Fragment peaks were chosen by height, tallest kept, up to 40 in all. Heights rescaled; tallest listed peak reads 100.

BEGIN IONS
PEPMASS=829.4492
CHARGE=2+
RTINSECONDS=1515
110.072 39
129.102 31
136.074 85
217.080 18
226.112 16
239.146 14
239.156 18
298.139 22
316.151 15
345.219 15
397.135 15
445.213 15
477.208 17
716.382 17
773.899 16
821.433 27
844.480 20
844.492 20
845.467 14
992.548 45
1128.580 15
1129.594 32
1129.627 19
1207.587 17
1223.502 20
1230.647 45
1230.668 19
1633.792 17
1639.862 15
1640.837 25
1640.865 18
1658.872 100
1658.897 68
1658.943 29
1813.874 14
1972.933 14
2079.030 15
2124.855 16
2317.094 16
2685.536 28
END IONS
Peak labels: 345.219 [y3 +GRL] | 716.382 [y6 +EEI] | 844.492 [y7 +K] | 217.080 [b2 +ES] | 316.151 [b3 +V] | 298.139 [b3-H2O] | 110.072 [immonium H]
Candidates:
- ESVITHFKEEIGRL	90%
Modified residues: none
Elemental formula: C74H120N20O23
Monoisotopic mass: 1656.8835 Da
Precursor error: +0.2 ppm
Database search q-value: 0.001
Protein match: Tax1-binding protein 1 (TAX1BP1, Q86VP1)
Location: 312-325
Observed mass: 1656.884 Da

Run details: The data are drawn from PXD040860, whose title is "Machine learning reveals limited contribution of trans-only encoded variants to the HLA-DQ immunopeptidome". The sample is from Homo sapiens. The sample: run type: fraction series; strain: IHW09061; material: HLA-homozygous B lymphoblastoid cells; medium: RPMI with 15% fetal bovine serum and sodium pyruvate; extract: HLA-DQ-bound peptides (SPVL3 antibody affinity eluate); fraction: RP-HPLC fraction 24. Sample preparation did not include digestion with a protease. The instrument in this experiment was TripleTOF 5600.